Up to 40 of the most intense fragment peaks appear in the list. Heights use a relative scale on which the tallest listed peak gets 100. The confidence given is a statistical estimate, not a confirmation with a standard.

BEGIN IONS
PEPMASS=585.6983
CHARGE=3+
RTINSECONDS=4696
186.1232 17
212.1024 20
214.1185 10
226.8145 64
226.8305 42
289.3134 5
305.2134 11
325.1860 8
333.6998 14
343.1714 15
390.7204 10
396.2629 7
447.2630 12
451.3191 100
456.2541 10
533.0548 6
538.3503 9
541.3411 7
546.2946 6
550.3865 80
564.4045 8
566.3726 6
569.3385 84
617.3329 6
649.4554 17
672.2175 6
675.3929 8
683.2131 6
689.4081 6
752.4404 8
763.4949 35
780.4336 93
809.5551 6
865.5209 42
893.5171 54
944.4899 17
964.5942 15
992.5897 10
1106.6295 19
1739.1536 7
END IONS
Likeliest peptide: RADLIPNLVNVVK(+304.21) - 0.99
Calculated mass: 1754.0739 Da | Precursor mass error: -0.5 ppm | Share of listed intensity explained: 76% | Backbone bonds with an ion: 10 of 12 | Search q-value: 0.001 | Organism: Bdellovibrio bacteriovorus | Residues whose order the peaks leave open: R1-D3
Fragment annotation:
451.3191: y1
550.3865: y2
649.4554: y3
763.4949: y4
343.1714: b3
456.2541: b4
569.3385: b5
333.6998: b6(2+)
780.4336: b7
390.7204: b7(2+)
893.5171: b8
447.2630: b8(2+)
992.5897: b9
1106.6295: b10
325.1860: b6-NH3(2+)
541.3411: a5
752.4404: a7
865.5209: a8
964.5942: a9
186.1232: VN-CO internal
212.1024: PN internal
214.1185: VN internal
305.2134: intact tag

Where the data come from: Peptides were produced with trypsin as the protease. Measured on Orbitrap Fusion Lumos.